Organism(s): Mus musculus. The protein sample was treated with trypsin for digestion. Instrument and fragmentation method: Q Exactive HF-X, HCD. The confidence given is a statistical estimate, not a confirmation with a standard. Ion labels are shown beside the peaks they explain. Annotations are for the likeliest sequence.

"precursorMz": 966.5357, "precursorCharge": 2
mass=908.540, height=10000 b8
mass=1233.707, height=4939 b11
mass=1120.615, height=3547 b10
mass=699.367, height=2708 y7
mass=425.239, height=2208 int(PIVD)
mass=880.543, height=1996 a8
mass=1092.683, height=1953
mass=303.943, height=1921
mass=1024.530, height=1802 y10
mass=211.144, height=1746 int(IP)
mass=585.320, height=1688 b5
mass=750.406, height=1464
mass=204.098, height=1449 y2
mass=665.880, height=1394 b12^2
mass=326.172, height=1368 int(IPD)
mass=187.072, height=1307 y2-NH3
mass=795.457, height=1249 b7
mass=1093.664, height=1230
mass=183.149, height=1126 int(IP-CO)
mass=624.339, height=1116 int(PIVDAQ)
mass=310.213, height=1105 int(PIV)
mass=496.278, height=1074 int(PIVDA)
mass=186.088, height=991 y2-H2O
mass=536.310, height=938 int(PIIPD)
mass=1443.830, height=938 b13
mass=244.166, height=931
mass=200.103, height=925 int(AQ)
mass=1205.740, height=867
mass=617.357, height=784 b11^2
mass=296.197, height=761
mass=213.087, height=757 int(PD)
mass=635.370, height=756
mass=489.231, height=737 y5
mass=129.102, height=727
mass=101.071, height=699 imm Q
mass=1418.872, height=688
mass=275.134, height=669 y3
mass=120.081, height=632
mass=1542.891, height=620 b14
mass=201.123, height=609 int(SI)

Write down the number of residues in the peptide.
A total of 18 residues.

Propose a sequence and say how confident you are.
RPMSIPIIPDIPIVDAQG [99%]

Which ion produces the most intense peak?
The ion b8 accounts for m/z 908.540: the first 8 residues (RPMSIPII), charge 1+.

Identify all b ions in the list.
b5, b7, b8, b10, b11, b12, b13 and b14.

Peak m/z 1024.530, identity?
m/z 1024.530 is due to y10, that is, the last 10 residues (PDIPIVDAQG), charge 1+.